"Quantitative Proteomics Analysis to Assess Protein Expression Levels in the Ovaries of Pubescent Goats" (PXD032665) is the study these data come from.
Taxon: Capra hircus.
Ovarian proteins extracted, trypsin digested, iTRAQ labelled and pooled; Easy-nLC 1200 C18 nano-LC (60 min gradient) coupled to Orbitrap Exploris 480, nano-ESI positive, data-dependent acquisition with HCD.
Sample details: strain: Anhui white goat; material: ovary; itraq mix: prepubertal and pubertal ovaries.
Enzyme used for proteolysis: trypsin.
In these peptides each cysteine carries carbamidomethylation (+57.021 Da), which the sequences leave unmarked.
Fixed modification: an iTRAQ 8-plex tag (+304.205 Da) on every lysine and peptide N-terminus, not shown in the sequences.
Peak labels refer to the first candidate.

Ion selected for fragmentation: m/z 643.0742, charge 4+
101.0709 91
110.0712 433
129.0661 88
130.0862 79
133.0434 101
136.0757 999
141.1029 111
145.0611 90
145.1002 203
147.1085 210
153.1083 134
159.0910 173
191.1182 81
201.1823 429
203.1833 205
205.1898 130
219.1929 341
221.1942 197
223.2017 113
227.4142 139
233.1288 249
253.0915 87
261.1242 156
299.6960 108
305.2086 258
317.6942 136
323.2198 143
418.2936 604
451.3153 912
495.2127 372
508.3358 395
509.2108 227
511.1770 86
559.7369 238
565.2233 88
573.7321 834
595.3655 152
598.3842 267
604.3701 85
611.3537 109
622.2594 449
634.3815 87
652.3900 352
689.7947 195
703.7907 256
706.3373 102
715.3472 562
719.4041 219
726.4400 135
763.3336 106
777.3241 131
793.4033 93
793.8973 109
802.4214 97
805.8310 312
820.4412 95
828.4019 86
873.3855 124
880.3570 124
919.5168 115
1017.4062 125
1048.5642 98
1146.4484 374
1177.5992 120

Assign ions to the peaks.
| m/z | ion |
|---|---|
| 451.32 | y1 |
| 508.34 | y2 |
| 595.37 | y3 |
| 652.39 | y4 |
| 418.29 | b1 |
| 604.37 | b2 |
| 719.40 | b3 |
| 820.44 | b4 |
| 919.52 | b5 |
| 1048.56 | b6 |
| 1177.60 | b7 |
| 715.35 | b9++ |
| 793.40 | b11++ |
| 634.38 | y4-H2O |
| 317.69 | y4-H2O++ |
| 706.34 | b9-H2O++ |
| 511.18 | EEHD internal |
| 110.07 | imm. H |
| 133.04 | imm. C(cam) |
| 159.09 | imm. W |
| 305.21 | intact tag |

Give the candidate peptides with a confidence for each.
IWDTVEEHDVGCTAGSGK - very high, 99%

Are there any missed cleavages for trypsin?
The peptide contains none.

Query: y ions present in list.
y1, y2, y3 and y4.